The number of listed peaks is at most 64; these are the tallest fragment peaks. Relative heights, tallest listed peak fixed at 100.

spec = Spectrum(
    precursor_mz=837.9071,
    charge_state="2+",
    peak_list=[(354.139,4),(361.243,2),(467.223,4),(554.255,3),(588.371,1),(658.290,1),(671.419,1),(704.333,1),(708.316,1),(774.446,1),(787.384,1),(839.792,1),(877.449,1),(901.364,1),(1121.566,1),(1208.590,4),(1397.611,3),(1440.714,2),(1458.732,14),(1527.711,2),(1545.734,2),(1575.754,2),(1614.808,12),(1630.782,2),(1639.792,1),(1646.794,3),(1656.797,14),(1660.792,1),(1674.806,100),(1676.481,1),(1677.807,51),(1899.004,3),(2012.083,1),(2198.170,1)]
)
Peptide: TDHLSW[Dioxidation]EWNLTIK 0.90
Monoisotopic mass: 1673.8049 Da
Precursor error: -3.2 ppm
Matched intensity: 59%
Bonds covered: 9 of 12
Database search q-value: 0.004
Source protein: Rho GDP-dissociation inhibitor 1 (Arhgdia, Q99PT1)
Position in protein: 187-199
Precursor neutral mass: 1673.800 Da
Order not fixed by the main ion series: W6-E7, N9-L10, I12-K13
Fragment ions: 354.139 (b3); 361.243 (y3); 467.223 (b4); 554.255 (b5); 588.371 (y5); 708.316 (b11^2+); 774.446 (y6); 787.384 (y12^2+); 901.364 (b7); 1121.566 (y8); 1208.590 (y9); 1397.611 (b11-H2O); 1440.714 (y11-H2O); 1458.732 (y11); 1674.806 (precursor)

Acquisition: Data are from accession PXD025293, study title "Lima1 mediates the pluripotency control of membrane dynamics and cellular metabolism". Species sampled: Mus musculus. Sample conditions: treatment: proximity-dependent biotinylation of Lima1 interactors; extract: anti-biotin antibody enrichment of biotinylated peptides. The peptides result from digestion with trypsin. Instrument of acquisition: timsTOF Pro. Fragment m/z values are singly charged equivalents where a charge could be assigned, and as recorded otherwise.